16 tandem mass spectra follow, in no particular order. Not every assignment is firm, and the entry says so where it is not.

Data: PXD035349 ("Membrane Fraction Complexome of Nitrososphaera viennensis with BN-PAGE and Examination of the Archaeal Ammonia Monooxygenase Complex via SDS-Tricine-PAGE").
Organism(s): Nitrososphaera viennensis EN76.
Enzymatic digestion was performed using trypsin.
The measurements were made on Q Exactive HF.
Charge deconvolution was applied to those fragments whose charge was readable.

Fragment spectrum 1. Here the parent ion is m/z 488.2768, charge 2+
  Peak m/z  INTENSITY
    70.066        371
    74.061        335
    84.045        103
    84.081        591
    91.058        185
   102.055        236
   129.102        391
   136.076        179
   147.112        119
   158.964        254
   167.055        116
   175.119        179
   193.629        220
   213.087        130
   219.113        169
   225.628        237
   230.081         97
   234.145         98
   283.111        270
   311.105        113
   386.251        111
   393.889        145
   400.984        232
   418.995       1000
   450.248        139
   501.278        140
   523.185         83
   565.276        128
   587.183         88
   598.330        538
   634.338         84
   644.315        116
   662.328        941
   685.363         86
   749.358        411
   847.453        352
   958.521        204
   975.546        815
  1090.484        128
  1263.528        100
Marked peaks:
147.112  y1
234.145  y2
634.338  y6
847.453  y9
129.102  y1-H2O
975.546  precursor
84.045  imm E-H2O
84.081  imm K-NH3
102.055  imm E
Proposed peptides:
1) KGGVLESASK (0.90)

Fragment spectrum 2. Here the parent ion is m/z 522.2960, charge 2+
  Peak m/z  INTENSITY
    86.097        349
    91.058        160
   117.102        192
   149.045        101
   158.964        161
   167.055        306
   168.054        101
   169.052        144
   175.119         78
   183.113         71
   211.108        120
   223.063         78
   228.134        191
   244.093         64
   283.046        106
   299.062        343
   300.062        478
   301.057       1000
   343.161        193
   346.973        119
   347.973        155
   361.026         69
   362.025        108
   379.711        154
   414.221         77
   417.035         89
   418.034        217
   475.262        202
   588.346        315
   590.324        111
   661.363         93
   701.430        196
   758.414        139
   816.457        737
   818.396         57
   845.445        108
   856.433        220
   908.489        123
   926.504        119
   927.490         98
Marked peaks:
175.119  y1
475.262  y4
588.346  y5
701.430  y6
816.457  y7
228.134  b2
343.161  b3
926.504  y8-H2O
927.490  y8-NH3
211.108  b2-NH3
86.097  imm L/I
Proposed peptides:
1) VQDILAQTR (0.99)

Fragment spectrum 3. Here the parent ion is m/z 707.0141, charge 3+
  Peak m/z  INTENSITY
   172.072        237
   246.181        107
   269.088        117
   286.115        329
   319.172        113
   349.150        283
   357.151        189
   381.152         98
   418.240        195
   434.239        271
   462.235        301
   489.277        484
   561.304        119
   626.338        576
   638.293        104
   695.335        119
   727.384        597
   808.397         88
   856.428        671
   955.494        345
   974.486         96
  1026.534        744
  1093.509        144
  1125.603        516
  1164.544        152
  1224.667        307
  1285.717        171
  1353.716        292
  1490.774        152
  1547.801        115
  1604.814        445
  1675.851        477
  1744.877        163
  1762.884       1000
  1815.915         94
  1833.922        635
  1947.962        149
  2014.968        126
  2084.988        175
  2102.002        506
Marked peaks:
319.172  y3
418.240  y4
489.277  y5
626.338  y6
727.384  y7
856.428  y8
955.494  y9
1026.534  y10
1125.603  y11
1224.667  y12
1353.716  y13
1490.774  y14
1547.801  y15
1604.814  y16
1675.851  y17
1762.884  y18
1833.922  y19
1947.962  y20
974.486  y20^2+
172.072  b2
286.115  b3
357.151  b4
1093.509  b12
1164.544  b13
1744.877  y18-H2O
1815.915  y19-H2O
269.088  b3-NH3
381.152  GGHE internal
Proposed peptides:
1) NGNASAGGHEVVAVETHAVSGR (0.99)

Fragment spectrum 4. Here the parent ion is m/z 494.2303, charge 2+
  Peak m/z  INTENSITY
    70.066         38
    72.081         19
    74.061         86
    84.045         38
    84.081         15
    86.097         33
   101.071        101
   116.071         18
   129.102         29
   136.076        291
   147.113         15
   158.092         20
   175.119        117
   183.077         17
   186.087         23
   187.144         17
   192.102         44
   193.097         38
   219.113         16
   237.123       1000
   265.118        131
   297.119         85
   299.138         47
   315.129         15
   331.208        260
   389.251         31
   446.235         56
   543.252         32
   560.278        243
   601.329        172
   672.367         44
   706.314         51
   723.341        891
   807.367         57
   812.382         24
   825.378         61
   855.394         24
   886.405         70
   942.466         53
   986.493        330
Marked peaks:
175.119  y1
331.208  y3
446.235  y4
560.278  y5
723.341  y6
886.405  y7
265.118  b2
158.092  y1-NH3
543.252  y5-NH3
706.314  y6-NH3
74.061  a1
237.123  a2
72.081  imm V
136.076  imm Y
Proposed peptides:
1) TYYNDGVR (0.99)

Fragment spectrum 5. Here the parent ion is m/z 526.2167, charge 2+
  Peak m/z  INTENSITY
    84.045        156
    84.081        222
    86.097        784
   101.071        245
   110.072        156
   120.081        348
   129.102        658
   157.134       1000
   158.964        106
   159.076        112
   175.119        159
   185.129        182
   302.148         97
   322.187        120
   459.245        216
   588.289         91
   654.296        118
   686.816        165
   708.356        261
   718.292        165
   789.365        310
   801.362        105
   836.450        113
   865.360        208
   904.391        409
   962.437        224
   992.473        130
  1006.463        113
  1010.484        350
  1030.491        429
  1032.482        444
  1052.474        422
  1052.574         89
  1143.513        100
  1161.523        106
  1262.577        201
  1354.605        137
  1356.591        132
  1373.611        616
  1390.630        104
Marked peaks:
175.119  y1
718.292  y6
865.360  y7
654.296  y6-CH4SO
801.362  y7-CH4SO
159.076  a2
110.072  imm H
120.081  imm F
Proposed peptides:
1) DAFSDM(ox)HGR (0.90)

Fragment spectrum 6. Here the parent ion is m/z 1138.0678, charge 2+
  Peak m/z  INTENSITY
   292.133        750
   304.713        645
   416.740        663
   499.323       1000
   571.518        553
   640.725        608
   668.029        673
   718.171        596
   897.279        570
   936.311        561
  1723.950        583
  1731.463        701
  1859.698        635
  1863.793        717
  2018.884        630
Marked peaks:
499.323  y5
Proposed peptides:
1) YADTKDPFQLGETYFPIAAK (0.60)

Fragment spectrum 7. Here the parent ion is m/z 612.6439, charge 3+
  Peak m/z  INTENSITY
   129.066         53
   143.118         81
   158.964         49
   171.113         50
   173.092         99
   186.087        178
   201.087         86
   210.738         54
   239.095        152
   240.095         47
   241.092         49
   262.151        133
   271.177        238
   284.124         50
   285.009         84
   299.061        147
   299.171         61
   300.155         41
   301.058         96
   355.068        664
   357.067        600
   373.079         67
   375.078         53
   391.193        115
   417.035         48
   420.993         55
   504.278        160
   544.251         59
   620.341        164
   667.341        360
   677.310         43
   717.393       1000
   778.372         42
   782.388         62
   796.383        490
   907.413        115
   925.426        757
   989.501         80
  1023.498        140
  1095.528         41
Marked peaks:
262.151  y4^2+
620.341  y5
717.393  y6
989.501  y9
201.087  b2
677.310  b6
284.124  b3-H2O
173.092  a2
300.155  EVA internal
Proposed peptides:
1) AETFVEVASGQPPTQFK (0.90)

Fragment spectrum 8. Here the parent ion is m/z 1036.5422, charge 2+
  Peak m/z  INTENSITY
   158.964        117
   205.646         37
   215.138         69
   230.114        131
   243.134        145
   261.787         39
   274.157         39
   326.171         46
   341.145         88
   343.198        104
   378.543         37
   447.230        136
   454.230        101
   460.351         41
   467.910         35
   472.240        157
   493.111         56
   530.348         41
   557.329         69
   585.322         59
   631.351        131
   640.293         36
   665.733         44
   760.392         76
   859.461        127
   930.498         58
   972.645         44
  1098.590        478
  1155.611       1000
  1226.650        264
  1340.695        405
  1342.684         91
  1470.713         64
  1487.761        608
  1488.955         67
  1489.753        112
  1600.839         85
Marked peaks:
447.230  y4
631.351  y6
760.392  y7
859.461  y8
930.498  y9
1098.590  y11
1155.611  y12
1226.650  y13
1340.695  y14
1487.761  y15
1600.839  y16
243.134  b2
472.240  b4
585.322  b5
326.171  b3-H2O
454.230  b4-H2O
215.138  a2
557.329  a5
230.114  TQ internal
343.198  TQI internal
Proposed peptides:
1) LETQIFNAGPAAVEALSANR (0.99)

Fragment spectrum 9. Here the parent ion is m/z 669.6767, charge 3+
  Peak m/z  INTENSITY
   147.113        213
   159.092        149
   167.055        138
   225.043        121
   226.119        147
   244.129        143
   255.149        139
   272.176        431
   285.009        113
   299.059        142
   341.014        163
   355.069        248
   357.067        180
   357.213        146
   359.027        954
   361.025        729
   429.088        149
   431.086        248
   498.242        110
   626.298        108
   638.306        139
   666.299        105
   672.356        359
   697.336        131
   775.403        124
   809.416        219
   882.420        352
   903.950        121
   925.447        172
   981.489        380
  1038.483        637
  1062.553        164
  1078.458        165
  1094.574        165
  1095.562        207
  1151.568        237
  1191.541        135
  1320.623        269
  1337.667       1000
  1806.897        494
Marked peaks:
498.242  y4
626.298  y5
697.336  y6
925.447  y8
1095.562  y10
1806.897  y16
903.950  y16^2+
Proposed peptides:
1) VTPKEEEVGLDLAQHGER (0.90)

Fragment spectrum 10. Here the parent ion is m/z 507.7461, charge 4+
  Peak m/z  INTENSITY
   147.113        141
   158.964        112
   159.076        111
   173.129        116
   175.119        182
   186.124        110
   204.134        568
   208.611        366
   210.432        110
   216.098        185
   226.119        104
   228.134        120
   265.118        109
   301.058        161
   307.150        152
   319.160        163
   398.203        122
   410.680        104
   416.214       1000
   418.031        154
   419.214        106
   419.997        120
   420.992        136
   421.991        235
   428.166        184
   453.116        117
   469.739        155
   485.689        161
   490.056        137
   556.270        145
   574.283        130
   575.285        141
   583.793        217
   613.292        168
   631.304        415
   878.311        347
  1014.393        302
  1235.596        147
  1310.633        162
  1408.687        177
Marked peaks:
147.113  y1
204.134  y2
319.160  y3
631.304  b7
186.124  y2-H2O
419.214  y9-NH3^2+
1235.596  y13-H2O
613.292  b7-H2O
216.098  ASG internal
Proposed peptides:
1) TANVSASGSQPSSPPGNAVDGK (0.60)

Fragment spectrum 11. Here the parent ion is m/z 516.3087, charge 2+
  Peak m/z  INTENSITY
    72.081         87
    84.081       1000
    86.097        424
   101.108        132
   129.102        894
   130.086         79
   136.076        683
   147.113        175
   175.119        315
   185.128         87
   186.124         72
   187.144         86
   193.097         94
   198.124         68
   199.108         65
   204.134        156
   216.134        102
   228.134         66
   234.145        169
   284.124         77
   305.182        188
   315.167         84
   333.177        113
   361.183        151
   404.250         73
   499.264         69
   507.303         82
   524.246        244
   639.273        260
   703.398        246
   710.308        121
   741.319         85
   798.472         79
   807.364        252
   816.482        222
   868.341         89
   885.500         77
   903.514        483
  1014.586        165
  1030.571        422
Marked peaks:
147.113  y1
234.145  y2
305.182  y3
404.250  y4
703.398  y7
816.482  y8
903.514  y9
216.134  b2
798.472  b8
885.500  b9
129.102  y1-H2O
130.086  y1-NH3
198.124  b2-H2O
199.108  b2-NH3
101.108  a1
507.303  precursor-H2O^2+
72.081  imm V
84.081  imm K-NH3
86.097  imm L/I
Proposed peptides:
1) KSIGELVASK (0.99)

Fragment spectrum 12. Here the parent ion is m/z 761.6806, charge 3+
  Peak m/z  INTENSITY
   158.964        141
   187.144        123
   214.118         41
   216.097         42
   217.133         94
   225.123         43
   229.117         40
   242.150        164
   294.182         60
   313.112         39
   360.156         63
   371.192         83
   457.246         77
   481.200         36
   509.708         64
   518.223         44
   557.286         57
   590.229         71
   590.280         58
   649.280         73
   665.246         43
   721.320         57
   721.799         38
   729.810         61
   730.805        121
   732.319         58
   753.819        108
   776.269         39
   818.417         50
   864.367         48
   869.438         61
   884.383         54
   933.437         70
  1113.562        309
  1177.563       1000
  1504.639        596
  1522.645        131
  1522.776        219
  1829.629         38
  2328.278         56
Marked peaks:
294.182  y2
457.246  y3
818.417  y6
933.437  y7
1177.563  y9
242.150  b2
371.192  b3
649.280  b5
864.367  b7
869.438  y7-CH4SO
1113.562  y9-CH4SO
225.123  b2-NH3
732.319  b6-H2O
360.156  PFD internal
721.320  PFDM(ox)TI internal
Proposed peptides:
1) IQEYDTNNGAPFDM(ox)TIYFK (0.99)

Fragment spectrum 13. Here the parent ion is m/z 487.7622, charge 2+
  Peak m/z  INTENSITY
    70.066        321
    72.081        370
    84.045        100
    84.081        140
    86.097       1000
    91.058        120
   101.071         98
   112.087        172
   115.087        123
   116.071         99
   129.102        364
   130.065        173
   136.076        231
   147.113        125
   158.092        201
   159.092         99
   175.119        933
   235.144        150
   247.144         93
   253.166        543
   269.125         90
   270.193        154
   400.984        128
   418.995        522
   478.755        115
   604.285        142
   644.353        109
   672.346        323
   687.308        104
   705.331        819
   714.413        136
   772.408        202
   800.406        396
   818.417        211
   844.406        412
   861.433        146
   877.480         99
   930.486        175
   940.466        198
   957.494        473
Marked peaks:
175.119  y1
604.285  y4
705.331  y5
861.433  y6
270.193  b2
672.346  b5
800.406  b6
158.092  y1-NH3
844.406  y6-NH3
253.166  b2-NH3
644.353  a5
772.408  a6
478.755  precursor-H2O^2+
84.045  imm Q-NH3
86.097  imm L/I
101.071  imm Q
112.087  imm R-NH3
159.092  imm W
Proposed peptides:
1) LRTDWQR (0.99)

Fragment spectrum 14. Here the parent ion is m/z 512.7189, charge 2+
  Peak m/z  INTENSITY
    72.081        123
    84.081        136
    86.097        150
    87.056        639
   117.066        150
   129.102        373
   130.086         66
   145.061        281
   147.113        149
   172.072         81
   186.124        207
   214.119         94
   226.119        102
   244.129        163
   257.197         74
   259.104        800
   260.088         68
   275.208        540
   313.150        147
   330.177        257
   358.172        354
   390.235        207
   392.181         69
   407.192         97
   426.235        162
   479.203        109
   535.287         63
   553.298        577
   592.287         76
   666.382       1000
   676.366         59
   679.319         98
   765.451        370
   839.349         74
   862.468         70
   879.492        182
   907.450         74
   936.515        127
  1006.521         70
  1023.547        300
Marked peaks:
479.203  y4
592.287  y5
679.319  y6
839.349  y7
86.097  imm L/I
87.056  imm N
Proposed peptides:
1) ANC(cam)SIC(cam)GSR (0.90)

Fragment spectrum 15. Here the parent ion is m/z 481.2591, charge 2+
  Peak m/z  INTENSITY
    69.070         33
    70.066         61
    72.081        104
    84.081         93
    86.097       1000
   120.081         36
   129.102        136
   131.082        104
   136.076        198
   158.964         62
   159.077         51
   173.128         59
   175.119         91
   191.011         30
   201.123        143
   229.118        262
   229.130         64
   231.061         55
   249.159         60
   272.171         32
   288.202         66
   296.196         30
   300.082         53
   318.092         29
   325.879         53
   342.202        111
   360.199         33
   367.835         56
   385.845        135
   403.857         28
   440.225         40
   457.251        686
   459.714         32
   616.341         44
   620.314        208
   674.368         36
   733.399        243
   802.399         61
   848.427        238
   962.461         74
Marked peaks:
175.119  y1
360.199  y3
457.251  y4
229.130  y4^2+
620.314  y5
733.399  y6
848.427  y7
229.118  b2
342.202  b3
440.225  y4-NH3
201.123  a2
70.066  imm P
86.097  imm L/I
136.076  imm Y
Proposed peptides:
1) IDLYPGQR (0.99)

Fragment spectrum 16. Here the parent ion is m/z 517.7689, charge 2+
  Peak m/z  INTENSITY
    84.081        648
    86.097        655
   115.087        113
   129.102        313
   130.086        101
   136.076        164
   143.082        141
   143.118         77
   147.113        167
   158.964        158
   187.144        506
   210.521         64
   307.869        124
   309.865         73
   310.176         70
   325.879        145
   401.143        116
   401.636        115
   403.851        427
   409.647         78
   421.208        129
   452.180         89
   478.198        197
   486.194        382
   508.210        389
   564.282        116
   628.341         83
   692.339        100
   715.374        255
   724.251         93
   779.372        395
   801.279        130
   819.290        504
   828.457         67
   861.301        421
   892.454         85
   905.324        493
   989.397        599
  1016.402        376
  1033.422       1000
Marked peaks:
564.282  y4
692.339  y5
779.372  y6
892.454  y7
143.082  b2
628.341  y5-CH4SO
715.374  y6-CH4SO
828.457  y7-CH4SO
115.087  a2
86.097  imm L/I
Proposed peptides:
1) AALSQEM(ox)IR (0.99)